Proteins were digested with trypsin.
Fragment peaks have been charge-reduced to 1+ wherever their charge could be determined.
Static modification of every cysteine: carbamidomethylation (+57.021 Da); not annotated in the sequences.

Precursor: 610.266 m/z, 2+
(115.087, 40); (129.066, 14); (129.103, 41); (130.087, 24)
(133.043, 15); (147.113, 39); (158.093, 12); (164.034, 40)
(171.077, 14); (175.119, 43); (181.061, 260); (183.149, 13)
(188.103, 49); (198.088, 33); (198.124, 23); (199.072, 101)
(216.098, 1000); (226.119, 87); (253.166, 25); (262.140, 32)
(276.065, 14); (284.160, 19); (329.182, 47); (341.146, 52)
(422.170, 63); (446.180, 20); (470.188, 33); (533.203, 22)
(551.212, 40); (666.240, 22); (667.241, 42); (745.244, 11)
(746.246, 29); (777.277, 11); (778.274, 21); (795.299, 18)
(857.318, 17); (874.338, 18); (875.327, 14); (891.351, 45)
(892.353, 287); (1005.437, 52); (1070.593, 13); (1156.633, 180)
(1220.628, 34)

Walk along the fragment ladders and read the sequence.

For the precursor at m/z 610.266 in charge state 2+, the neutral mass is 1218.517 Da.

From a start of water plus a proton (19.018), the y ions read from the C-terminal end:
y1 147.113: +128.095 = K
y2 262.140: +115.027 = D
y3 422.170: +160.030 = C(+57.02)
y4 551.212: +129.042 = E
y5 666.240: +115.028 = D
y7 891.351: +225.111 = a mass that would fit P + Q
Gap between the last y ion and the whole peptide (MH+): 328.17 = an open gap

b ladder from the N-terminus, baseline proton = 1.007:
b2 216.098: +215.091 = a mass that would fit N + T, or Q + S
b3 329.182: +113.084 = L/I

These singly charged ions give only part of the sequence: (215.091 Da)L(225.111 Da)DECDK. Any L could be I.

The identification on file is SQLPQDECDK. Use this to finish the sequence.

Gap 215.091 -> SQ (215.091)
Gap 225.111 -> PQ (225.111)
Peptide mass: 1218.519 Da (calculated).

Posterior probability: 99%
Peak labels: 129.103 [y1-H2O]; 130.087 [y1-NH3]; 133.043 [immonium C(cam)]; 147.113 [y1]; 188.103 [a2]; 198.088 [b2-H2O]; 198.124 [int(PQ-CO)]; 199.072 [b2-NH3]; 216.098 [b2]; 226.119 [int(PQ)]; 262.140 [y2]; 276.065 [int(CD)]; 329.182 [b3]; 341.146 [int(PQD)]; 422.170 [y3]; 446.180 [y7^2]; 470.188 [int(PQDE)]; 533.203 [y4-H2O]; 551.212 [y4]; 666.240 [y5]; 745.244 [int(PQDECD)]; 777.277 [y6-NH3]; 891.351 [y7]